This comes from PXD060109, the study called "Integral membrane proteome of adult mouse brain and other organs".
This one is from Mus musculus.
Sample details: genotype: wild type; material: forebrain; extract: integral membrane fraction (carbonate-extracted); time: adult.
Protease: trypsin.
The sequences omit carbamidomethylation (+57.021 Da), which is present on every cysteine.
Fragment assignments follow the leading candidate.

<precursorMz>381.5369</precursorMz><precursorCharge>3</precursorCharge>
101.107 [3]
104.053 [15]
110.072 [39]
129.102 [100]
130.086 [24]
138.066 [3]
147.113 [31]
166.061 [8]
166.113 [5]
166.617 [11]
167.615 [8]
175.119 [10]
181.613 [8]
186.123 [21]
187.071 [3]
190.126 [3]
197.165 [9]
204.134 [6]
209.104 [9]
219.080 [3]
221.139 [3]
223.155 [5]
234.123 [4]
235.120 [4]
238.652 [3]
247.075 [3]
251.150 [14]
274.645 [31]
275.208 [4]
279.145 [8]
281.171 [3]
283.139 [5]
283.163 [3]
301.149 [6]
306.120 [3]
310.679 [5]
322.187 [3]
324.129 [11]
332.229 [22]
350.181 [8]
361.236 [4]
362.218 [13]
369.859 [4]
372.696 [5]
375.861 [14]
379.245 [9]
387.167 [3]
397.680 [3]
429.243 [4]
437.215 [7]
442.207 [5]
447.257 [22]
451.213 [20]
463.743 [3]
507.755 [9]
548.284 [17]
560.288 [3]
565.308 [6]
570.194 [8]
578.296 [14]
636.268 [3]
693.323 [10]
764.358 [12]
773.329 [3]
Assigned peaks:
m/z 147.113: y1
m/z 275.208: y2
m/z 332.229: y3
m/z 166.617: y3++
m/z 447.257: y4
m/z 578.296: y5
m/z 693.323: y6
m/z 764.358: y7
m/z 451.213: y8++
m/z 507.755: y9++
m/z 379.245: b3
m/z 190.126: b3++
m/z 565.308: b5
m/z 129.102: y1-H2O
m/z 130.086: y1-NH3
m/z 429.243: y4-H2O
m/z 560.288: y5-H2O
m/z 442.207: y8-H2O++
m/z 361.236: b3-H2O
m/z 362.218: b3-NH3
m/z 181.613: b3-NH3++
m/z 548.284: b5-NH3
m/z 274.645: b5-NH3++
m/z 397.680: b7-NH3++
m/z 101.107: a1
m/z 375.861: precursor-NH3+++
m/z 186.123: int GK
m/z 187.071: int AD
m/z 209.104: int HA
m/z 219.080: int DM-CO
m/z 223.155: int IH-CO
m/z 247.075: int DM
m/z 251.150: int IH
m/z 301.149: int DGK
m/z 322.187: int IHA
m/z 324.129: int HAD
m/z 437.215: int IHAD
m/z 104.053: imm. M
m/z 110.072: imm. H
Putative peptide: KIHADMDGKK (near certain)
Mods: none
Chemical formula: C48H83N15O15S
Precursor error: -2.2 ppm
Bond coverage: 9 of 9
Stretches of unproven order: none